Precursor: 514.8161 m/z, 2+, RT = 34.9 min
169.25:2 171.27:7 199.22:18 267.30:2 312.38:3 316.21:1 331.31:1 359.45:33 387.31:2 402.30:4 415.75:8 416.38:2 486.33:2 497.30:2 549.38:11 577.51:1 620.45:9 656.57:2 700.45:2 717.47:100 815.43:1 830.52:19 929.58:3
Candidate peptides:
#1 VVIPAFAVGR, probability 99%
Matched intensity: 93%; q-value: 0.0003; Neutral mass: 1027.618 Da; Order not shown by the fragments: V8-R10
Peak assignments:
171.27,a2
199.22,b2
312.38,b3
331.31,y3
359.45,y7 2+
402.30,y4
415.75,y8 2+
549.38,y5
620.45,y6
700.45,y7-NH3
717.47,y7
830.52,y8
929.58,y9

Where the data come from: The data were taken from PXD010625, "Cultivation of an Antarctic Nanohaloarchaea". The study cultivates the Antarctic nanohaloarchaeon Candidatus Nanohaloarchaeum antarcticus and shows it depends on the haloarchaeal host Halorubrum lacusprofundi. Proteomics of an enrichment co-culture rich in the nanohaloarchaeon assessed its metabolic pathways and the very large SPEARE protein. Protein from one culture was separated by gel electrophoresis into molecular-weight slices, and each slice was analysed. Enzymatic digestion was performed using trypsin. Instrument used: Orbitrap Fusion Lumos. Fragment m/z values are accurate only to about 0.5.